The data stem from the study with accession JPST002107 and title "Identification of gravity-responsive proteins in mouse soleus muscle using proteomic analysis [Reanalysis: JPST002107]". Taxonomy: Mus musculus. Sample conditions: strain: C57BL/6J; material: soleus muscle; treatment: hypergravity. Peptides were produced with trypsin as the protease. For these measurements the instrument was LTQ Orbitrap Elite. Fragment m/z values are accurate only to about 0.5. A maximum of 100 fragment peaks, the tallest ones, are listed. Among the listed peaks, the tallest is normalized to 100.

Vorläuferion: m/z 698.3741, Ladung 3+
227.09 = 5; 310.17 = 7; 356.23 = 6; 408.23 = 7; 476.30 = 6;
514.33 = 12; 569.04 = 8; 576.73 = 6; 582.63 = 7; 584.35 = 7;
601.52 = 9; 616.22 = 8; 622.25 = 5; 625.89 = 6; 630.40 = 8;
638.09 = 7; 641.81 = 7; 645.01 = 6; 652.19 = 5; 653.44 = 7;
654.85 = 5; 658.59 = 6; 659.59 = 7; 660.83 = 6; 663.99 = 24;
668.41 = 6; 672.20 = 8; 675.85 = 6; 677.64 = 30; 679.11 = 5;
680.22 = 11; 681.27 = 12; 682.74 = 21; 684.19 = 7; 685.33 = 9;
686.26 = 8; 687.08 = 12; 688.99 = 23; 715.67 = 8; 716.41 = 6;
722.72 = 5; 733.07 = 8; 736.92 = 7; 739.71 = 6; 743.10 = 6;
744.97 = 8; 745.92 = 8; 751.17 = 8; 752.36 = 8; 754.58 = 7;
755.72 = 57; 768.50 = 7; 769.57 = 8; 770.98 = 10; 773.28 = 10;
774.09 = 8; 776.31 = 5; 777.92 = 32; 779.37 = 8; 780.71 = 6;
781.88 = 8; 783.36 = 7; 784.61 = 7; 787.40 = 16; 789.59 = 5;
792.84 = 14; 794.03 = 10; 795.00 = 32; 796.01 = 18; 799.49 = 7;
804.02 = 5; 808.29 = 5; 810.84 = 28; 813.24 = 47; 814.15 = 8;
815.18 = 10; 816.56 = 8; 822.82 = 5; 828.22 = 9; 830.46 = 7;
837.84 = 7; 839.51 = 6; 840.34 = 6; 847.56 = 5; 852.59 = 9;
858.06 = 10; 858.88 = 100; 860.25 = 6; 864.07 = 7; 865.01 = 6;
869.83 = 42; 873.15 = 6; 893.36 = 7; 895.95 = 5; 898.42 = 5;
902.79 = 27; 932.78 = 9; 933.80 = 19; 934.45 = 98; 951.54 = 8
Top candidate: LLEIDPYLK[Carbamidomethyl]PFAADFQR
Certainty: weak
Fragment annotation:
  755.72 y12++
  813.24 y13++
  869.83 y14++
  934.45 y15++
  227.09 b2
  356.23 b3
  584.35 b5
  681.27 b6